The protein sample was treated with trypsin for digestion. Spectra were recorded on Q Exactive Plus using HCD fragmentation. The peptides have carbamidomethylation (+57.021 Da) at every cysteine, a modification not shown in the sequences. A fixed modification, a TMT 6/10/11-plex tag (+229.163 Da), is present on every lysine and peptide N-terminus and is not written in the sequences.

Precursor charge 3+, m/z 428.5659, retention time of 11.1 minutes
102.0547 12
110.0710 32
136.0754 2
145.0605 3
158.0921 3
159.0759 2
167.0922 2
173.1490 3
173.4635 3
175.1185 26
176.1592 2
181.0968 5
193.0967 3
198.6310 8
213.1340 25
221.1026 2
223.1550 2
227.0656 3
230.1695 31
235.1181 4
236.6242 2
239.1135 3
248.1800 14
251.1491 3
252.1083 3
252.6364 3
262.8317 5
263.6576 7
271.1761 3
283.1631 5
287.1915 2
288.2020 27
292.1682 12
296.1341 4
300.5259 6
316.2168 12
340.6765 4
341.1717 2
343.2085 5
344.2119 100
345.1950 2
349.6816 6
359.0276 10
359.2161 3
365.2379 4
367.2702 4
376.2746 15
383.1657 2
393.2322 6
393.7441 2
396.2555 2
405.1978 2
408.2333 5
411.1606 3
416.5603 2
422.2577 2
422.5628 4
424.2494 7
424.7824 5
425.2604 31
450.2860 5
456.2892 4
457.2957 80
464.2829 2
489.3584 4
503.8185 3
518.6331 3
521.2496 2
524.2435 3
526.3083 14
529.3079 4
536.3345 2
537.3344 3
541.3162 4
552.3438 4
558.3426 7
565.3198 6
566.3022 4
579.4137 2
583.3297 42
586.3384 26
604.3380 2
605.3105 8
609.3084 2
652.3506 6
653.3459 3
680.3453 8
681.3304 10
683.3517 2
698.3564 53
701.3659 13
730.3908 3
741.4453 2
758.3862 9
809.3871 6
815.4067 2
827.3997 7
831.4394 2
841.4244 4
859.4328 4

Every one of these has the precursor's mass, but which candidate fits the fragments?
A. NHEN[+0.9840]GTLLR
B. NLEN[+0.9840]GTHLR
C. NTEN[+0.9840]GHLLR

Candidate B. Count of matched b and y ions: 3 for A, 17 for B and 3 for C.

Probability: 99%
Peak labels: 102.0547 [immonium E], 110.0710 [immonium H], 158.0921 [y1-NH3], 159.0759 [int(GT)], 175.1185 [y1], 213.1340 [y3++], 221.1026 [int(TH-H2O)], 223.1550 [int(HL-CO)], 230.1695 [whole tag], 239.1135 [int(TH)], 251.1491 [int(HL)], 263.6576 [y4++], 271.1761 [y2-NH3], 283.1631 [y5-H2O++], 288.2020 [y2], 292.1682 [y5++], 296.1341 [int(GTH)], 316.2168 [a1], 340.6765 [y6-H2O++], 341.1717 [y6-NH3++], 344.2119 [b1], 349.6816 [y6++], 405.1978 [y7-H2O++], 408.2333 [y3-NH3], 411.1606 [int(N[+0.9840]GTH)], 422.5628 [parent-H2O+++], 425.2604 [y3], 457.2957 [b2], 526.3083 [y4], 558.3426 [a3], 565.3198 [y5-H2O], 566.3022 [y5-NH3], 583.3297 [y5], 586.3384 [b3], 680.3453 [y6-H2O], 681.3304 [y6-NH3], 683.3517 [b4-H2O], 698.3564 [y6], 701.3659 [b4], 730.3908 [a5], 758.3862 [b5], 809.3871 [y7-H2O], 827.3997 [y7], 831.4394 [a6], 841.4244 [b6-H2O], 859.4328 [b6]